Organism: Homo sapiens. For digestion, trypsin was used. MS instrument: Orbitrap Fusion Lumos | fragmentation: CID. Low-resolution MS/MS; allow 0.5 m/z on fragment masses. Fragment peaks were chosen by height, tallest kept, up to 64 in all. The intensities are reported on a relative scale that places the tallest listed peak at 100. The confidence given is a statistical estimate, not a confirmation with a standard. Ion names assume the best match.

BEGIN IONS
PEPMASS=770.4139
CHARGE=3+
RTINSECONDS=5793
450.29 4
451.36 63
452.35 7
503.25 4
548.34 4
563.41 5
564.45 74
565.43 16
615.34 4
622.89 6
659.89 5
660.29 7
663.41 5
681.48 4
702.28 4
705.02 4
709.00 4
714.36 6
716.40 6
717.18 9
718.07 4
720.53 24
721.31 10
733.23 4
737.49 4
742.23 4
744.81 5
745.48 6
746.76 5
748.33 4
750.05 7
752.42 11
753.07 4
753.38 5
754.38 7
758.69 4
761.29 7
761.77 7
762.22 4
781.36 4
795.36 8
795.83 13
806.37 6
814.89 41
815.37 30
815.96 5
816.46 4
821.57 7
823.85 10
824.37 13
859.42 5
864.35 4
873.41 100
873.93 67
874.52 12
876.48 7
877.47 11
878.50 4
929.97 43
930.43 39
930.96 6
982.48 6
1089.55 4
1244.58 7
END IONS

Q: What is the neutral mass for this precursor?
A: 2308.220 Da; that is (m/z − 1.00728) times 3.

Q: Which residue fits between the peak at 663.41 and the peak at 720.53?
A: The gap is 57.12, which matches glycine (G), residue mass 57.02.

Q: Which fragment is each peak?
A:
* 451.36 = y1+
* 452.35 = y1+ M+1
* 503.25 = b2+
* 564.45 = y2+
* 565.43 = y2+ M+1
* 663.41 = y3+
* 720.53 = y4+
* 795.83 = b11++
* 814.89 = b12-H2O++
* 821.57 = y5+
* 824.37 = b12++
* 873.41 = b13++
* 929.97 = b14++
* 982.48 = b6+
* 1244.58 = b8+

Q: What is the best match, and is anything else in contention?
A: (tmtpro)-VVSNFMDFDETGVLK(tmtpro)
Conf.: very high

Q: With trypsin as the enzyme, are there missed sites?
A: No.